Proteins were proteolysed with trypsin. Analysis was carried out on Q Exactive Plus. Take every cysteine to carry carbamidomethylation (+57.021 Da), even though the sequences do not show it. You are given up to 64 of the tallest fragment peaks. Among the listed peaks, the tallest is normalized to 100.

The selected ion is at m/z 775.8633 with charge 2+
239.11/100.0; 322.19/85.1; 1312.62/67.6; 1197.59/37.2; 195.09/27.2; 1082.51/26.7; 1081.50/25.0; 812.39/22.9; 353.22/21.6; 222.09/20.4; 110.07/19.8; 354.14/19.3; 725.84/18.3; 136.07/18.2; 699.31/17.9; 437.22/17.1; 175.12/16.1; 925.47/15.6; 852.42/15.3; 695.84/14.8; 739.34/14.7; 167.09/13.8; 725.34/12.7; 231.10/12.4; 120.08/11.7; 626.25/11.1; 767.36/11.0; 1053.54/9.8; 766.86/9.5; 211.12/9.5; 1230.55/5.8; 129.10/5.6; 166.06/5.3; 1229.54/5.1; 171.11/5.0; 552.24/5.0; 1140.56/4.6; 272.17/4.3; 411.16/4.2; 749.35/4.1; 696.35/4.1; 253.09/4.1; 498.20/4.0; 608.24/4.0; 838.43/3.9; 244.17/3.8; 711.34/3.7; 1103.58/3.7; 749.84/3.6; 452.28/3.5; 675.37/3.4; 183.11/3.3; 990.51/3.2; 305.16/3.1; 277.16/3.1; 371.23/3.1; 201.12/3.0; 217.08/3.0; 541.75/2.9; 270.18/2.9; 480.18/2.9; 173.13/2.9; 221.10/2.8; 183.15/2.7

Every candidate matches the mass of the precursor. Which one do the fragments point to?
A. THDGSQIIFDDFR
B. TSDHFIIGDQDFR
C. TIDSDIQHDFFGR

Which one? A, THDGSQIIFDDFR. The number of matched b and y ions is 20 for A, 5 for B and 2 for C.

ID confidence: very high
Labelled peaks: 175.12 (y1) | 322.19 (y2) | 437.22 (y3) | 552.24 (y4) | 699.31 (y5) | 812.39 (y6) | 925.47 (y7) | 1053.54 (y8) | 1140.56 (y9) | 1197.59 (y10) | 1312.62 (y11) | 725.34 (y12²⁺) | 239.11 (b2) | 354.14 (b3) | 411.16 (b4) | 498.20 (b5) | 626.25 (b6) | 739.34 (b7) | 852.42 (b8) | 1229.54 (b11) | 305.16 (y2-NH3) | 221.10 (b2-H2O) | 480.18 (b5-H2O) | 608.24 (b6-H2O) | 211.12 (a2) | 711.34 (a7) | 766.86 (precursor-H2O²⁺) | 253.09 (internal HD) | 110.07 (Imm-H) | 120.08 (Imm-F) | 725.84 (y12²⁺ M+1) | 767.36 (precursor-H2O²⁺ M+1) | 1230.55 (b11 M+1)